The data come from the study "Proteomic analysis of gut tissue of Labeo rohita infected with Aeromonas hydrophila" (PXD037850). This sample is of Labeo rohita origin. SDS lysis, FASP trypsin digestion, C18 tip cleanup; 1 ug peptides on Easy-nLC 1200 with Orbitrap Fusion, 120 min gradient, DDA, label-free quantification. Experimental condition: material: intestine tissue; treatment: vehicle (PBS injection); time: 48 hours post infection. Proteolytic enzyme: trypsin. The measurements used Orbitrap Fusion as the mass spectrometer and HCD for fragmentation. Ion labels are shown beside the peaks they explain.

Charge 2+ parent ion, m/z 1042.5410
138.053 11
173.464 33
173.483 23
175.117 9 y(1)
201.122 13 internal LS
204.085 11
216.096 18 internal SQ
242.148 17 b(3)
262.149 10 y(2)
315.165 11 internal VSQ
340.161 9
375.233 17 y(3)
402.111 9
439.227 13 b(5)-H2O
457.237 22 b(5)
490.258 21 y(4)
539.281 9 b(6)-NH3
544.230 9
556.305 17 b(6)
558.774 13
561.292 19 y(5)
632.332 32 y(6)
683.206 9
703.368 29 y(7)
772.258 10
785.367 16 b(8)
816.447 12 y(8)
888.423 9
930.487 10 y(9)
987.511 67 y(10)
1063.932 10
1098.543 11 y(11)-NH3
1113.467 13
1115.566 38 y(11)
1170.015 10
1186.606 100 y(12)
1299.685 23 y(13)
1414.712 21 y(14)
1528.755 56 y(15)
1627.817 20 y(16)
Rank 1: AAVSQVNDIAQGNLAAADLSR
Certainty: 99%
Mods: none
Precursor error: +0.8 ppm
Intensity explained: 78%
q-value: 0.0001
Precursor neutral mass: 2083.067 Da